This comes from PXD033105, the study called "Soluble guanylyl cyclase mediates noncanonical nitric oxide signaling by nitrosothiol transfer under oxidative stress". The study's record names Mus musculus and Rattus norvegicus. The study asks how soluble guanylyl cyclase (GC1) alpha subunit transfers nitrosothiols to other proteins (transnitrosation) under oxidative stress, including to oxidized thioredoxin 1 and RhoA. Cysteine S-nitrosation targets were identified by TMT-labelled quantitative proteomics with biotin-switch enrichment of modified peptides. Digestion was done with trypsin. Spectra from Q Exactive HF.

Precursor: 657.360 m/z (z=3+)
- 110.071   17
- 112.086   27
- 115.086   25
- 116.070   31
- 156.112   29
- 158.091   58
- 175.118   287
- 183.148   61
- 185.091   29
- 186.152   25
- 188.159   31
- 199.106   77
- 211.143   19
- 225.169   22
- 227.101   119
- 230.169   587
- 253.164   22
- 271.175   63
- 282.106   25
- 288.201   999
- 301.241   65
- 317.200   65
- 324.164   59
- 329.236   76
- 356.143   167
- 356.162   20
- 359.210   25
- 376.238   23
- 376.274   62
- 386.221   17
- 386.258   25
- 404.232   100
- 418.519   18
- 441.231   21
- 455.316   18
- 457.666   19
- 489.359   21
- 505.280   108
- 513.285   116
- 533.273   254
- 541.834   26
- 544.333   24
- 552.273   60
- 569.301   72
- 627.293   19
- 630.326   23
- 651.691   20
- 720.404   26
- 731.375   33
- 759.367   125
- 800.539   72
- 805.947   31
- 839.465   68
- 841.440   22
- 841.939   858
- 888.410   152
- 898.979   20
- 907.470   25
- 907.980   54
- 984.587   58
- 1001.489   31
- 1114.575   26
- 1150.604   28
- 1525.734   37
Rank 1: [TMT6plex]-SSEPEEIIPSRLDIR (0.99)
Chemical formula: C82[13C]4H145N22[15N]O29; Theoretical neutral mass: 1969.0683 Da; Intensity explained: 78%; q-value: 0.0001; Organism: Rattus norvegicus; Precursor neutral mass: 1969.058 Da
Ions assigned:
- 110.071   17 (unassigned)
- 112.086   27 (immonium R-NH3)
- 115.086   25 (unassigned)
- 116.070   31 (unassigned)
- 156.112   29 (unassigned)
- 158.091   58 (y(1)-NH3)
- 175.118   287 (y(1))
- 183.148   61 (internal IP-CO)
- 185.091   29 (internal PS)
- 186.152   25 (unassigned)
- 188.159   31 (unassigned)
- 199.106   77 (internal EP-CO)
- 211.143   19 (internal IP)
- 225.169   22 (unassigned)
- 227.101   119 (internal EP)
- 230.169   587 (cleaved tag)
- 253.164   22 (unassigned)
- 271.175   63 (y(2)-NH3)
- 282.106   25 (unassigned)
- 288.201   999 (y(2))
- 301.241   65 (unassigned)
- 317.200   65 (b(1))
- 324.164   59 (unassigned)
- 329.236   76 (unassigned)
- 356.143   167 (internal EPE)
- 356.162   20 (unassigned)
- 359.210   25 (unassigned)
- 376.238   23 (a(2))
- 376.274   62 (unassigned)
- 386.221   17 (b(2)-H2O)
- 386.258   25 (unassigned)
- 404.232   100 (b(2))
- 418.519   18 (unassigned)
- 441.231   21 (unassigned)
- 455.316   18 (unassigned)
- 457.666   19 (unassigned)
- 489.359   21 (unassigned)
- 505.280   108 (a(3))
- 513.285   116 (unassigned)
- 533.273   254 (b(3))
- 541.834   26 (y(9)++)
- 544.333   24 (unassigned)
- 552.273   60 (unassigned)
- 569.301   72 (internal PSRLD)
- 627.293   19 (unassigned)
- 630.326   23 (b(4))
- 651.691   20 (unassigned)
- 720.404   26 (unassigned)
- 731.375   33 (a(5))
- 759.367   125 (b(5))
- 800.539   72 (unassigned)
- 805.947   31 (unassigned)
- 839.465   68 (y(7)-NH3)
- 841.440   22 (unassigned)
- 841.939   858 (b(13)++)
- 888.410   152 (b(6))
- 898.979   20 (unassigned)
- 907.470   25 (unassigned)
- 907.980   54 (unassigned)
- 984.587   58 (unassigned)
- 1001.489   31 (b(7))
- 1114.575   26 (b(8))
- 1150.604   28 (unassigned)
- 1525.734   37 (unassigned)